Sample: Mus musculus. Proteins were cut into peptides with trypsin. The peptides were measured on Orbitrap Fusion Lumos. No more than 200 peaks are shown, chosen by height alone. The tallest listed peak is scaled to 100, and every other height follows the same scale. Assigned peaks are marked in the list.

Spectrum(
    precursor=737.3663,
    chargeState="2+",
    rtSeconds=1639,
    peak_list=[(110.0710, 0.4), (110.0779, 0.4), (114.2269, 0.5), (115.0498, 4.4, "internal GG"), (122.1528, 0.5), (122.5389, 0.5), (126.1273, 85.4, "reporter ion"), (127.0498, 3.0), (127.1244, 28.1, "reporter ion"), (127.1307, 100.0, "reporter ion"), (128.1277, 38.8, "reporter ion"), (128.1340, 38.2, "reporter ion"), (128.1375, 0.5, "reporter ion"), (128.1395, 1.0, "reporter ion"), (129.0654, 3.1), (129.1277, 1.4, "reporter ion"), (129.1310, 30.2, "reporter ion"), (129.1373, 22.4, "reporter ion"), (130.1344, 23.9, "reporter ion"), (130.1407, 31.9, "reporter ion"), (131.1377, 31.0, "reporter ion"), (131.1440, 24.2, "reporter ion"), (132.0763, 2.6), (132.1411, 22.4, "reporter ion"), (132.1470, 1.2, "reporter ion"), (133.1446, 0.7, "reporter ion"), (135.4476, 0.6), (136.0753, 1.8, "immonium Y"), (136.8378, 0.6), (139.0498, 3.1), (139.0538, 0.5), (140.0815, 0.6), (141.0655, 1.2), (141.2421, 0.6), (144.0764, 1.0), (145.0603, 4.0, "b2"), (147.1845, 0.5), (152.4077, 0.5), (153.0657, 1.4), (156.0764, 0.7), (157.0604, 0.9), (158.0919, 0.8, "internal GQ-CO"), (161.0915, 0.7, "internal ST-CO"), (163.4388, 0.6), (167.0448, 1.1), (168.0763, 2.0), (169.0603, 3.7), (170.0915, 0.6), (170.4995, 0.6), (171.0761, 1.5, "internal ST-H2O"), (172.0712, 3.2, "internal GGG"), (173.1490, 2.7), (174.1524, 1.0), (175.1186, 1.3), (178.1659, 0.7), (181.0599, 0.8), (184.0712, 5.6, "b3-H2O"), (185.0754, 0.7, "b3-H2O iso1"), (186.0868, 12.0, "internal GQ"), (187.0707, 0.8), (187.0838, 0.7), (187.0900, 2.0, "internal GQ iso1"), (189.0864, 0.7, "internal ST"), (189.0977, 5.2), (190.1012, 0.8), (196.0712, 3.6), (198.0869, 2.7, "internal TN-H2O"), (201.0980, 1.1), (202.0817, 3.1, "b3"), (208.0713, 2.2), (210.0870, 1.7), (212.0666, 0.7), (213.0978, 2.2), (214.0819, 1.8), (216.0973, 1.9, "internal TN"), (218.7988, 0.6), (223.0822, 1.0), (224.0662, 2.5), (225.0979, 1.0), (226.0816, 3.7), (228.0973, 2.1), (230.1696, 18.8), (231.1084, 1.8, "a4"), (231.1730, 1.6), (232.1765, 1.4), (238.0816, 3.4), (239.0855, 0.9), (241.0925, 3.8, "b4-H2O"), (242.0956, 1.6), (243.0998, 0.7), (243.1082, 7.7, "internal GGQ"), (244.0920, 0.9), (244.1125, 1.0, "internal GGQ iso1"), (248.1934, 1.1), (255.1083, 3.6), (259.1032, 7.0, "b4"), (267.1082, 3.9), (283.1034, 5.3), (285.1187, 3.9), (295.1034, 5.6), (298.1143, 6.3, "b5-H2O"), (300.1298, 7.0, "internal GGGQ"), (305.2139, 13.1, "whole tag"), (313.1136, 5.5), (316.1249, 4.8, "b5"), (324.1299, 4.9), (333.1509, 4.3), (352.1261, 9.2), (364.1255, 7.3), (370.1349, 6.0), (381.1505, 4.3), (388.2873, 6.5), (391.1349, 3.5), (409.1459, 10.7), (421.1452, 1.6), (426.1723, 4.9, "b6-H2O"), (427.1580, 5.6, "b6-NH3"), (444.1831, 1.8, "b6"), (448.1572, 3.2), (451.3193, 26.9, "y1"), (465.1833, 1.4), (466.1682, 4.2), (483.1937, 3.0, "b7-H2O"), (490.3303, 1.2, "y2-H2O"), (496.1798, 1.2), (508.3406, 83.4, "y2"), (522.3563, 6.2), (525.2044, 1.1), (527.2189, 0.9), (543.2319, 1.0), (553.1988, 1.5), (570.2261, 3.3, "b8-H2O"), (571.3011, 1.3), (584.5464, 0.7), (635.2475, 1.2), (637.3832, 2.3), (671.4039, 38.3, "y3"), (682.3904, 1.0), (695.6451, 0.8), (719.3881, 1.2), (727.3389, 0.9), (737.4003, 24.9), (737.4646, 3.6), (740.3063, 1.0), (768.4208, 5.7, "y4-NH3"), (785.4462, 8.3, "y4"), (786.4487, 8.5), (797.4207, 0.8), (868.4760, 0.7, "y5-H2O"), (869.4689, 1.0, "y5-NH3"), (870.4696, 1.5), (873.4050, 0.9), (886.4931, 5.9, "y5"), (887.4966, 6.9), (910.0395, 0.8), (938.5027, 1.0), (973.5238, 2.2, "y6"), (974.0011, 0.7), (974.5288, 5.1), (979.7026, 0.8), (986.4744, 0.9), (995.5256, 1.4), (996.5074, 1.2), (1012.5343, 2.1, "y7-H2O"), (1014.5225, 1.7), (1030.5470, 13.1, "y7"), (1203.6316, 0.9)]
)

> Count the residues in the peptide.
Number of residues: 13.

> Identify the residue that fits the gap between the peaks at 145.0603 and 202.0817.
Difference 57.0214, in line with glycine (G) (residue mass 57.0215).

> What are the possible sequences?
GSGGGQGSTNYGK(+304.21)
ID confidence: 99%

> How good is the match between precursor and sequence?
Error 0.0 ppm vs. calculated m/z 737.3663.

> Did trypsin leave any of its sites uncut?
None.

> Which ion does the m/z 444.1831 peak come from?
At m/z 444.1831 the ion is b6, which denotes the first 6 residues (GSGGGQ), charge 1+.